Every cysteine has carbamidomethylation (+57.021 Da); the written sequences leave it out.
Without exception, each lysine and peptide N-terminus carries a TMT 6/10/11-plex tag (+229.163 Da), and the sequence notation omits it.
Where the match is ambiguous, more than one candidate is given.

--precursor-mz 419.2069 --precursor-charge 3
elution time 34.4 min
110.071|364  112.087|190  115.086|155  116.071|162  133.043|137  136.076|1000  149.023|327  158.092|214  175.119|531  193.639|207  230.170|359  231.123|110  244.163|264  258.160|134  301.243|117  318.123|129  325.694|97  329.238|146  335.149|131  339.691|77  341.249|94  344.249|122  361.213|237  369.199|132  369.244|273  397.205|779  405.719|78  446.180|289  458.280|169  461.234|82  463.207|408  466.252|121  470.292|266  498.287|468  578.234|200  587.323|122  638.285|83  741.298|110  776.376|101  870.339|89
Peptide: REYDQCR (very strong)
Modifications: only the fixed ones | Precursor mass error: +0.8 ppm | Bonds covered: 6 of 6 | Protein: UBX domain-containing protein 1 (UBXN1, Q04323) | Organism: Homo sapiens | Precursor neutral mass: 1254.599 Da | Order not fixed by the main ion series: none
Explained peaks:
112.087 imm R-NH3
133.043 imm C(cam)
136.076 imm Y
158.092 y(1)-NH3
175.119 y(1)
193.639 b(1)++
230.170 whole tag
258.160 b(2)++
318.123 y(2)-NH3
335.149 y(2)
339.691 b(3)++
397.205 b(4)++
446.180 y(3)-NH3
461.234 b(5)++
463.207 y(3)
498.287 b(2)-NH3
578.234 y(4)
741.298 y(5)
776.376 b(4)-NH3
870.339 y(6)

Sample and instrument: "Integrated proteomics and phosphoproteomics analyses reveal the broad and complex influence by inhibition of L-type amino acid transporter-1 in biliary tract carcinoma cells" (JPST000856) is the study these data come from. The sample was prepared from Homo sapiens. Sample conditions: strain: HuCCT1; material: biliary tract cancer cells; extract: whole proteome. Protein digestion was performed with trypsin. Measured on Q Exactive.